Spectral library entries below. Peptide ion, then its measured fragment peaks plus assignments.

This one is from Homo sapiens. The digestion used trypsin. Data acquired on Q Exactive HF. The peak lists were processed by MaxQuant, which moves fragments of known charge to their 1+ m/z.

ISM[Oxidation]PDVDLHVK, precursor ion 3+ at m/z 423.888
147.044 4
147.113 21 "y1"
153.065 12
154.050 56
171.076 6
173.128 16 "a2"
175.119 2
181.097 3
183.113 3 "b2-H2O"
183.149 3
185.092 15
185.165 6
187.108 2
192.123 3 "y3++"
200.038 15
200.104 3
201.123 13 "b2"
209.140 10
211.144 8
213.087 32
217.064 3
217.151 19
218.048 11
233.127 2
234.124 3
235.075 30
237.135 20
242.186 2
245.060 3
245.096 5
246.181 19 "y2"
248.666 10 "y4++"
251.150 17
257.620 8
260.197 8
266.151 6
312.156 6 "PDV internal"
315.203 8
324.228 4
325.170 3
326.171 5
330.147 4 "b3-H2O"
339.166 4
348.162 5 "b3"
350.219 8 "LHV internal"
360.122 4 "M[Oxidation]PD internal"
366.177 21 "DLH internal"
380.687 2
383.240 31 "y3"
409.174 2
427.181 18 "PDVD internal"
437.250 4
452.745 2 "y8-H2O++"
465.245 14 "VDLH internal"
470.334 34
496.246 4
496.322 29 "y4"
503.272 6
508.314 3
512.270 4
536.308 5
540.266 9 "PDVDL internal"
546.784 5
552.285 3
558.289 2
560.237 2 "b5"
564.311 6
580.268 9
585.357 3
611.352 26 "y5"
617.379 2
623.297 3
634.316 9
649.329 17
659.313 4 "b6"
677.324 41 "PDVDLH internal"
679.340 5
682.413 28
710.428 18
711.415 7
747.394 3
748.398 6
776.393 21
825.444 26 "y7"
853.127 2
904.494 2 "y8-H2O"
922.499 100 "y8"
Estimated probability: 0.99

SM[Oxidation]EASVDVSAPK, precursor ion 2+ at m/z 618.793
147.113 33 "y1"
153.065 6
154.050 97
155.082 8
169.098 14
171.077 44 "b2-CH4SO"
173.128 7
175.119 24
181.061 5
185.164 6
187.109 7
190.054 6
199.181 5
200.037 24
200.139 6
201.124 11
212.103 7
215.139 45
217.633 49
218.048 15
218.150 11
226.119 8
226.155 16 "y2-H2O"
235.075 62 "b2"
243.134 18
244.165 100 "y2"
270.109 10
277.084 10
300.122 44
315.202 20 "y3"
318.177 14
364.117 29 "b3"
369.179 7
373.171 7 "ASVD internal"
401.202 14 "SVDV internal"
402.237 25 "y4"
435.155 9 "b4"
442.195 7
448.254 19
488.296 5
501.302 23 "y5"
577.784 7
586.794 8 "p-CH4SO++"
587.289 8
601.316 30
616.329 18 "y6"
672.362 16
676.327 7
715.387 9
772.374 15
802.426 49 "y8"
873.472 46 "y9"
916.422 7
994.384 19
1002.517 36 "y10"
1003.496 18
1025.460 6
1123.459 11
Estimated probability: 0.99